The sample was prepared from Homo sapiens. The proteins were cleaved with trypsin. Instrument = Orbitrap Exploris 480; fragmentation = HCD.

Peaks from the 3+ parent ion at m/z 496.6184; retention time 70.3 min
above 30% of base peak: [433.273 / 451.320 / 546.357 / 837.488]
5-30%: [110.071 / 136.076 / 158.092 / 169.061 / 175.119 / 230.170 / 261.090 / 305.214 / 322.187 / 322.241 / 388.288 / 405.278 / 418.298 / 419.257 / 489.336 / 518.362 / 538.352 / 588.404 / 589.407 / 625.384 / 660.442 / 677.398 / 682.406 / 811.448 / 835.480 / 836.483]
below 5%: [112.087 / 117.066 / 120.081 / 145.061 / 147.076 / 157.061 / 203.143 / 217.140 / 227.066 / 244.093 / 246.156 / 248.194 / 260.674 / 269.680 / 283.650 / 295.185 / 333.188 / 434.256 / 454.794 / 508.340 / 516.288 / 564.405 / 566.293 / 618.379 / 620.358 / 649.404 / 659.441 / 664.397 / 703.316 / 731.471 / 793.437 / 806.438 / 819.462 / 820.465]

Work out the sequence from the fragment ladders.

The neutral mass is 1486.833 Da for the 3+ precursor at m/z 496.6184.

Stepping through the y ions from the C-terminus, beginning from water plus a proton (19.018):
y1 451.320: +432.302 = K(+304.21)
y2 538.352: +87.032 = S
y3 625.384: +87.032 = S
y4 682.406: +57.022 = G
y5 811.448: +129.042 = E
The last y ion falls 676.39 short of MH+, which corresponds to unidentified residues

Start at 1.007 (a proton) and follow the b series from the N-terminus:
b1 433.273: +432.266 = Q with the terminal +304.21
b2 546.357: +113.084 = L/I
b3 677.398: +131.041 = M
b4 806.438: +129.040 = E

The peptide assignment is (tmtpro)-QLMEGSSK(tmtpro), for which the calculated mass is 1486.831 Da. Note that the steps do not separate L from I.

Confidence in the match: 99%
Assigned peaks: y1 451.320, y2 538.352, y2^2 269.680, y3 625.384, y4 682.406, y5 811.448, b1 433.273, b2 546.357, b3 677.398, b4 806.438, y2-H2O^2 260.674, y4-H2O 664.397, y5-H2O 793.437, a1 405.278, a2 518.362, a3 649.404, internal GS-CO 117.066, internal GS 145.061, internal ME 261.090, whole tag 305.214